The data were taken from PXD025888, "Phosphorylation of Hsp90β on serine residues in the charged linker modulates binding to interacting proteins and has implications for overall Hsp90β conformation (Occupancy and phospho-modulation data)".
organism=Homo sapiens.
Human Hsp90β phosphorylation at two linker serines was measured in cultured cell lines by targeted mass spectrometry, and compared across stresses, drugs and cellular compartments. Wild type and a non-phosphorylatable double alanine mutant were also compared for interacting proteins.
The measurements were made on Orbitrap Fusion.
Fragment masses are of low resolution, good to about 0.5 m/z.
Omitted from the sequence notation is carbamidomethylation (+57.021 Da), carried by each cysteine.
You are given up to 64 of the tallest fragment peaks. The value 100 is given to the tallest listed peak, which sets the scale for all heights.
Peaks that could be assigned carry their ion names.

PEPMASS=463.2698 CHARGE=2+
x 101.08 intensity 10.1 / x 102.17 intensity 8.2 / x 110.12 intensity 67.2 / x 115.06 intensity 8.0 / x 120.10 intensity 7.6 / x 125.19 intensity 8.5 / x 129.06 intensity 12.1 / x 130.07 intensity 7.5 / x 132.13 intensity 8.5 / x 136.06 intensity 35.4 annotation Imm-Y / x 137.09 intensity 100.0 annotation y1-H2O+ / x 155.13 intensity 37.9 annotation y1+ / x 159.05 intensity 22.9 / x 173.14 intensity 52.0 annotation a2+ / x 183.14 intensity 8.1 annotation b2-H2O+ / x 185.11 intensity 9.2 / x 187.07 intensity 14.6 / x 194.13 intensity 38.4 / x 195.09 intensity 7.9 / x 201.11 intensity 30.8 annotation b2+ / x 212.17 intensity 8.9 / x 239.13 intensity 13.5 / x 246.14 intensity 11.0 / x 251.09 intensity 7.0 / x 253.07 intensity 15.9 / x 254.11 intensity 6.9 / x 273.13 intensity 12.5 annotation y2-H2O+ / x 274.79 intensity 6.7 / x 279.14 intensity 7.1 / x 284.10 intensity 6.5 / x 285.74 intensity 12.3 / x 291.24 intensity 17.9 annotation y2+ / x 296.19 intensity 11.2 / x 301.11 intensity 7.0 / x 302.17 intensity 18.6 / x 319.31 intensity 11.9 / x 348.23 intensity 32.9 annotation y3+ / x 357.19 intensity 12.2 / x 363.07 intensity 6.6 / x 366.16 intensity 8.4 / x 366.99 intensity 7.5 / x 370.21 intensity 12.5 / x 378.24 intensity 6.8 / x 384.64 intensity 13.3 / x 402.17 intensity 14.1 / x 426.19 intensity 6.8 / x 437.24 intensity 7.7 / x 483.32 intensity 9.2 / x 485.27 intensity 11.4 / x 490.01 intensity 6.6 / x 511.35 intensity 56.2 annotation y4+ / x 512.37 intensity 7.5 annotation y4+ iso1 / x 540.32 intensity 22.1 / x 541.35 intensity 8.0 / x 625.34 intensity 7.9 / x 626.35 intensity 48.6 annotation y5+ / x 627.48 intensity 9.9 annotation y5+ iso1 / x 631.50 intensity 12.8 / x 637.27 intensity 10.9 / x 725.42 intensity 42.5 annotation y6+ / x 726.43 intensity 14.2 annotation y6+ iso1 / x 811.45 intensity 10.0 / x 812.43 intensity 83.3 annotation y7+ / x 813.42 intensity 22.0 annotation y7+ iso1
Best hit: LSVDYGK[+8.0142]K[+8.0142] 99%
Modified residues: a heavy SILAC label on K7 and a heavy SILAC label on K8
Elemental formula: C29[13C]12H68N6[15N]4O13
Precursor error: -0.1 ppm
Intensity explained: 52%
Bond coverage: 7 of 7
Measured neutral mass: 924.525 Da